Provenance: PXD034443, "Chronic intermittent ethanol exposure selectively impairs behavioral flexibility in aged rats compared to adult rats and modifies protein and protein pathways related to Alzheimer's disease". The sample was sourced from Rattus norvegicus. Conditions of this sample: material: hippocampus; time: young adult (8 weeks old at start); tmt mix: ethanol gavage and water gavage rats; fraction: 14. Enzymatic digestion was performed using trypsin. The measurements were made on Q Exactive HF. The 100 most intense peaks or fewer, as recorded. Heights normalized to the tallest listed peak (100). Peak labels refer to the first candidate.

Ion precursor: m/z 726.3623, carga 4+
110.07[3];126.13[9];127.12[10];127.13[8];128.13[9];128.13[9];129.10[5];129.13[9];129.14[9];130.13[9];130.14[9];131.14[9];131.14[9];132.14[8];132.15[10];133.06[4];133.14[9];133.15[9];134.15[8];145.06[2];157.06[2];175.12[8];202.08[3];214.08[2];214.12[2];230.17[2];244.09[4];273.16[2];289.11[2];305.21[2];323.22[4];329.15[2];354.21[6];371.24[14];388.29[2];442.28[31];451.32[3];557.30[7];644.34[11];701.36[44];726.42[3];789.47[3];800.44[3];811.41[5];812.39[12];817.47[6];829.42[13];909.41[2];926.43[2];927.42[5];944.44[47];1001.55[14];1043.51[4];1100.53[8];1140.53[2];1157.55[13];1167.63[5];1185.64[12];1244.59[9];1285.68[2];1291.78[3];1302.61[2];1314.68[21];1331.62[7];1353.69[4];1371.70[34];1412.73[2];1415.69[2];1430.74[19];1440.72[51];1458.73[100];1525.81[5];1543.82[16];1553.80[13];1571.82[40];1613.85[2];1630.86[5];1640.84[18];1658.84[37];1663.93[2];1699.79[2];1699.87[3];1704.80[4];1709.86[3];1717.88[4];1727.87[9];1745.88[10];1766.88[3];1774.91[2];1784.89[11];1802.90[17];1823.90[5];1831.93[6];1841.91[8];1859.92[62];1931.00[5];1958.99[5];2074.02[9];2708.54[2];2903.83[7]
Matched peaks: 175.12 y1, 371.24 y3, 442.28 y4, 557.30 y5, 644.34 y6, 701.36 y7, 829.42 y8, 944.44 y9, 1043.51 y10, 1100.53 y11, 1157.55 y12, 1244.59 y13, 1331.62 y14, 817.47 b4, 1001.55 b6, 1185.64 b8, 1314.68 b9, 1371.70 b10, 1458.73 b11, 1571.82 b12, 1658.84 b13, 1745.88 b14, 1802.90 b15, 1859.92 b16, 1958.99 b17, 2074.02 b18, 354.21 y3-17, 811.41 y8-18, 812.39 y8-17, 926.43 y9-18, 927.42 y9-17, 1140.53 y12-17, 1699.79 y18-18, 800.44 b4-17, 1167.63 b8-18, 1353.69 b10-18, 1440.72 b11-18, 1553.80 b12-18, 1640.84 b13-18, 1727.87 b14-18, 1784.89 b15-18, 1841.91 b16-18, 789.47 a4, 1430.74 a11, 1543.82 a12, 1630.86 a13, 1717.88 a14, 1774.91 a15, 1831.93 a16, 1931.00 a17, 145.06 internal GS, 202.08 internal SGG, 214.12 internal GGV, 244.09 internal DQ, 289.11 internal SSGG, 329.15 internal GGVD, 305.21 tag ion, 126.13 reporter, 127.12 reporter, 127.13 reporter, 128.13 reporter, 128.13 reporter, 129.13 reporter, 129.14 reporter, 130.13 reporter, 130.14 reporter, 131.14 reporter, 131.14 reporter, 132.14 reporter, 132.15 reporter, 133.14 reporter, 133.15 reporter, 134.15 reporter
Peptide candidates:
- [TMTpro]-RQPMPSPSEGSLSSGGVDQGSDAPVR	0.99
Calculated monoisotopic mass: 2901.4211 Da
Precursor error: -0.4 ppm
Bonds covered: 19 of 25
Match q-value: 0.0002
Protein match: Serine/threonine-protein kinase MRCK alpha (Cdc42bpa, O54874)
Residues: 1659-1684
Organism: Rattus norvegicus
Residues the ladder does not order: R1-M4, P5-S6, P7-S8, P24-V25